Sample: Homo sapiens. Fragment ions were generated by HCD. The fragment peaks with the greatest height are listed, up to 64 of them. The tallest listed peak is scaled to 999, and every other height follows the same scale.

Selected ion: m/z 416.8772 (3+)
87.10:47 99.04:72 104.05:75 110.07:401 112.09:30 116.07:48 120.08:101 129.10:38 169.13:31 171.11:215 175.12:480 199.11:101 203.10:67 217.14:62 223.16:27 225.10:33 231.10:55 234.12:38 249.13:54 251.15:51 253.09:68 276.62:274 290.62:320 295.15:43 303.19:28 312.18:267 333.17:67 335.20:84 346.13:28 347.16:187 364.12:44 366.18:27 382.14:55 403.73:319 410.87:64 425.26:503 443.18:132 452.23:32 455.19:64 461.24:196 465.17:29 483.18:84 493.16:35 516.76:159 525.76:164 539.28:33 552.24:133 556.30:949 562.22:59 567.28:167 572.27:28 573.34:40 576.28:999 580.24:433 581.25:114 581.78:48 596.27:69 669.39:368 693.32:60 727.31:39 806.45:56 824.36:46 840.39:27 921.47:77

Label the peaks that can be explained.
175.12: y1 +R | 312.18: y2 +H | 425.26: y3 +I | 556.30: y4 +M | 669.39: y5 +L | 335.20: y5++ | 806.45: y6 +H | 403.73: y6++ | 921.47: y7 +D | 461.24: y7++ | 525.76: y8++ +E | 576.28: y9++ +T | 199.11: b2 +PT | 443.18: b4 +ED | 580.24: b5 +H | 290.62: b5++ | 693.32: b6 +L | 347.16: b6++ | 824.36: b7 +M | 295.15: y2-NH3 | 539.28: y4-NH3 | 452.23: y7-H2O++ | 516.76: y8-H2O++ | 567.28: y9-H2O++ | 562.22: b5-H2O | 171.11: a2 | 552.24: a5 | 410.87: parent-H2O+++ | 203.10: int(TE-CO) | 223.16: int(HL-CO) | 225.10: int(DH-CO) | 231.10: int(TE) | 251.15: int(HL) | 253.09: int(DH) | 346.13: int(TED) | 364.12: int(EDH-H2O) | 366.18: int(DHL) | 382.14: int(EDH) | 483.18: int(TEDH) | 104.05: immonium M | 110.07: immonium H | 112.09: immonium R-NH3

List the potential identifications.
  PTEDHLMIHR (secure, 99%)

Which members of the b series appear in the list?
b2, b4, b5, b6 and b7.